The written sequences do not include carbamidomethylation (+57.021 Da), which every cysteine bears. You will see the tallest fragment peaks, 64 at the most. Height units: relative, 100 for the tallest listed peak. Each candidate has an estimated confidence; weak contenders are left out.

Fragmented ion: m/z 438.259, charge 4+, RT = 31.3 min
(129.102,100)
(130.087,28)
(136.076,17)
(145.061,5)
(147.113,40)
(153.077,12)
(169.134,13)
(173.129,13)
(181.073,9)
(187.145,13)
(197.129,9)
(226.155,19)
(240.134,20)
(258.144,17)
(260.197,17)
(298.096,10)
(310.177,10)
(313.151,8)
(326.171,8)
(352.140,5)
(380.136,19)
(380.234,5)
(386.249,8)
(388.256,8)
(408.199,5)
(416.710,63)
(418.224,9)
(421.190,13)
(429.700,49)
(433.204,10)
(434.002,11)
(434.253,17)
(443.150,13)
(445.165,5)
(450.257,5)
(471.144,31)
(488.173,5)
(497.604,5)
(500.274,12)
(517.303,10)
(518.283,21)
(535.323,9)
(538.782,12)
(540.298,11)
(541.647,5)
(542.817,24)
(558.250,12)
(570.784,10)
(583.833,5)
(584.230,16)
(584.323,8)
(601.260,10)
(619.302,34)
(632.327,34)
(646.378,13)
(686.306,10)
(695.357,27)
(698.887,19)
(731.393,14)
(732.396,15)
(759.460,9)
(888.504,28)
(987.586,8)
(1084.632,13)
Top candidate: KPKPTNPVEIKEELK (0.99)
Formula: C79H136N20O24 | Share of listed intensity explained: 39% | Backbone bonds with an ion: 9 of 14 | Organism: Homo sapiens | Measured neutral mass: 1749.007 Da
Peak identities:
129.10 → y1-H2O
147.11 → y1
130.09 → y1-NH3
888.50 → y7
542.82 → y9++
518.28 → y4
698.89 → y12++
226.16 → b2
434.25 → precursor-NH3++++ isotope
260.20 → y2
646.38 → y5
1084.63 → y9
500.27 → y4-H2O
434.00 → precursor-NH3++++
535.32 → b5-NH3
759.46 → y6
313.15 → int PTN
326.17 → int PVE
380.23 → y6++

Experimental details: The biological material was derived from Homo sapiens. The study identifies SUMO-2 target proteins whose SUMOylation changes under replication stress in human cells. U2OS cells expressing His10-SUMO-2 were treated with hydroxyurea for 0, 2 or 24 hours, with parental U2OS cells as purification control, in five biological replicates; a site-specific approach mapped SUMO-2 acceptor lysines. Peptides were produced with trypsin as the protease. Fragmentation was done with HCD.